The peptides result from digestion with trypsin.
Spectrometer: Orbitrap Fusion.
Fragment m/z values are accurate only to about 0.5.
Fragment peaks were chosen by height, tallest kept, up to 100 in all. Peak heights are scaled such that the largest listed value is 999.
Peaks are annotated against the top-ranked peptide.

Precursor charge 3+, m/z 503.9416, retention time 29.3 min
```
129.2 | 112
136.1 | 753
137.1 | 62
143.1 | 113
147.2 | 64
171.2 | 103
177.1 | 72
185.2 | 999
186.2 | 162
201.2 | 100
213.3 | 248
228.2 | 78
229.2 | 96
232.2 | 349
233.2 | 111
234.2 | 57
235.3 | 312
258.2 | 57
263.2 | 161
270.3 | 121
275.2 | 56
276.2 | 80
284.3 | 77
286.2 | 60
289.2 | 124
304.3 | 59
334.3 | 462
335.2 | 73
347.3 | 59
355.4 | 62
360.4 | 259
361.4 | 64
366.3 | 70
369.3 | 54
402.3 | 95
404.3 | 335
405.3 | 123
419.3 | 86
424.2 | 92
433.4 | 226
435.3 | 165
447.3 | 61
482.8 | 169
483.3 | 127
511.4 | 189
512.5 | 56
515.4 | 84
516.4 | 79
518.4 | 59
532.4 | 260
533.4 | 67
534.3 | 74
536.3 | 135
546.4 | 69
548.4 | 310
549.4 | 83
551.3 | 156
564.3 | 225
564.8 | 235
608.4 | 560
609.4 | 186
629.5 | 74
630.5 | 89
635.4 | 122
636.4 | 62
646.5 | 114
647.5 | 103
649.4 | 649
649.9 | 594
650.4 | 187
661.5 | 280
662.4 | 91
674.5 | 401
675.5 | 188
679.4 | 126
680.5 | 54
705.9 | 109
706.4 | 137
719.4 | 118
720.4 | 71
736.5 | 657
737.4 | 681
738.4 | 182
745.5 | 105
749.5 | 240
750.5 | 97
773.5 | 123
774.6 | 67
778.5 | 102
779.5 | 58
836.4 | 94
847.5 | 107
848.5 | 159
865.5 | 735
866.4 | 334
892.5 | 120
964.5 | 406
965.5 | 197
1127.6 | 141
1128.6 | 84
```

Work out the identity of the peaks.
147.2: y1+ +K
360.4: y3+ +GR
532.4: y5+ +GD
679.4: y6+ +F
736.5: y7+ +G
865.5: y8+ +E
964.5: y9+ +V
482.8: y9++
1127.6: y10+ +Y
564.3: y10++
649.4: y12++ +GL
705.9: y13++ +I
213.3: b2+ +VI
270.3: b3+ +G
546.4: b5+ +LY
774.6: b7+ +VE
129.2: y1-H2O+
286.2: y2-NH3+
515.4: y5-NH3+
719.4: y7-NH3+
848.5: y8-NH3+
185.2: a2+
355.4: a4+
433.4: y8++ or y12+++
136.1: Y immonium
361.4: y3+ M+1
533.4: y5+ M+1
680.5: y6+ M+1
720.4: y7-NH3+ M+1
866.4: y8+ M+1
965.5: y9+ M+1
1128.6: y10+ M+1

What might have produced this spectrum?
VIGLYVEGFGDGRK [very high, 99%]

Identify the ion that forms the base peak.
m/z 185.2 represents a2+, namely the first 2 residues (VI), charge 1+, minus CO.

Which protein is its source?
3-hydroxypropionate--CoA ligase [ADP-forming] (Nmar_1309, A9A2G6), residues 456 to 469.